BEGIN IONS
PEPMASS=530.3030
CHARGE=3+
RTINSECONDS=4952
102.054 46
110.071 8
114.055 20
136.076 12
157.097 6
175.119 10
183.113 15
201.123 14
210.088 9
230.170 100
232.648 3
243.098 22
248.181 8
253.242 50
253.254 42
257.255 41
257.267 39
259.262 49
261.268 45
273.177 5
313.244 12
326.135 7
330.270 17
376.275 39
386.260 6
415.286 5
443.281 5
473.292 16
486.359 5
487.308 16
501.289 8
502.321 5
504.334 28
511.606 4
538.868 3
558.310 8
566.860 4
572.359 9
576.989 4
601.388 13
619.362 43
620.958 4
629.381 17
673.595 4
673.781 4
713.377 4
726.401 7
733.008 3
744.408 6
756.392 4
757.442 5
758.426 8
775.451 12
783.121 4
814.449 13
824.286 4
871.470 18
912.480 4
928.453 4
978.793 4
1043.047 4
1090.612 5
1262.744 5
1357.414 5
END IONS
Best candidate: [+42.0106]-AEVDK[+229.1629]GVDQK[+229.1629] (99%)
Calculated monoisotopic mass: 1587.8874 Da | Explained intensity: 42% | Bonds covered: 8 of 9 | Protein: Wolfamin (MGAL_10B060138, A0A8B6EXV9) | Position in protein: 2-11 | Measured neutral mass: 1587.887 Da | Order taken from the database: V3-D4
Interpreted peaks: 230.170 intact tag, 102.054 imm. E, 619.362 y(3), 376.275 y(1), 504.334 y(2), 243.098 b(2), 114.055 b(1), 871.470 b(6), 629.381 internal VDK[+229.1629]G, 487.308 y(2)-NH3, 814.449 b(5), 775.451 y(5), 572.359 internal VDK[+229.1629], 758.426 y(5)-NH3, 757.442 y(5)-H2O, 566.860 y(6)++

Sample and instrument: Sample organism: Mytilus galloprovincialis. Digestion was done with trypsin. Spectrometer: LTQ Orbitrap Elite.